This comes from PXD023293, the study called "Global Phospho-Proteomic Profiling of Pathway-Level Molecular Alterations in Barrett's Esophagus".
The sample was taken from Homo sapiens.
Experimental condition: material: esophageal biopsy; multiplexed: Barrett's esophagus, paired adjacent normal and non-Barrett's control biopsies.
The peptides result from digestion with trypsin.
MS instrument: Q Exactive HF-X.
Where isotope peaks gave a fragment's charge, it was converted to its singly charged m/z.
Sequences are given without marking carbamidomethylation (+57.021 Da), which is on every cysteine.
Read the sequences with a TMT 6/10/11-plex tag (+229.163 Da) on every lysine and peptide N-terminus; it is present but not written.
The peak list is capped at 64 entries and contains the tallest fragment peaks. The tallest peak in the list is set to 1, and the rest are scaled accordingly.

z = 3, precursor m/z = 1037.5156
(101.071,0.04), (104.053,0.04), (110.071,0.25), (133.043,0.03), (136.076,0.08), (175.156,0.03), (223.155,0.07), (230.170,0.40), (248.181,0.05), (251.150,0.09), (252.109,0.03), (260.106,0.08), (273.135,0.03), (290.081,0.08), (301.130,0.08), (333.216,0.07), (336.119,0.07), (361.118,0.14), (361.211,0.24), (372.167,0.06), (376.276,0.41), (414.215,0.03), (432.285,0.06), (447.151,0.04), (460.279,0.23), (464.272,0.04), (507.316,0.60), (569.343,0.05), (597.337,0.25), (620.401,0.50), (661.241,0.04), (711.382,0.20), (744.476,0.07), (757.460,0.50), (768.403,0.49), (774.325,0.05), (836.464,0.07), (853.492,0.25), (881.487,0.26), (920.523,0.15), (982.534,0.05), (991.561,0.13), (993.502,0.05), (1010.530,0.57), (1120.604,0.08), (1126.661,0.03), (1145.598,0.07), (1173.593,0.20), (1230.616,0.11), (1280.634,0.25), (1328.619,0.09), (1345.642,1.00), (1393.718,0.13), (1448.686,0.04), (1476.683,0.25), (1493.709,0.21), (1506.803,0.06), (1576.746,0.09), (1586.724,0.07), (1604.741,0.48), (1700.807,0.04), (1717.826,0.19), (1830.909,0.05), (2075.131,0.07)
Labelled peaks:
- 1345.64: b_10
- 507.32: y_2
- 1010.53: b_7
- 620.40: y_3
- 757.46: y_4
- 768.40: b_5
- 1604.74: b_12
- 376.28: y_1
- 230.17: cleaved tag
- 881.49: b_6
- 597.34: b_3
- 853.49: a_6
- 1280.63: y_8
- 110.07: imm. H
- 1476.68: b_11
- 361.21: b_1
- 460.28: b_2
- 711.38: b_4
- 1173.59: b_8
- 1717.83: b_13
- 920.52: y_5
- 361.12: CEA internal
- 991.56: y_6
- 1393.72: y_9
- 1230.62: b_9
- 1576.75: a_12
- 251.15: HL internal
- 1328.62: b_10-NH3
- 1120.60: y_7
- 290.08: CE internal
- 136.08: imm. Y
- 260.11: MQ internal
- 301.13: YH internal
- 1586.72: b_12-H2O
- 1145.60: a_8
- 336.12: YGD internal
- 333.22: a_1
- 223.16: HL-CO internal
- 372.17: AYH internal
- 432.29: a_2
- 1506.80: y_10
- 569.34: a_3
- 993.50: b_7-NH3
- 982.53: a_7
- 1830.91: b_14
- 1700.81: b_13-NH3
- 101.07: imm. Q
- 1448.69: a_11
- 104.05: imm. M
- 133.04: imm. C(cam)
- 414.22: YHL internal
- 273.14: YH-CO internal
- 252.11: HN internal
Proposed peptides: {"MVHNGIEYGDMQLICEAYHLMK": "99%"}
Modified residues: only the fixed ones
Chemical formula: C131[13C]8H218N32[15N]2O38S4
Share of listed intensity explained: 93%
Bond coverage: 21 of 21
Protein match: 6-phosphogluconate dehydrogenase, decarboxylating (PGD, P52209)
Species: Homo sapiens
Observed mass: 3109.525 Da
Residues whose order the peaks leave open: none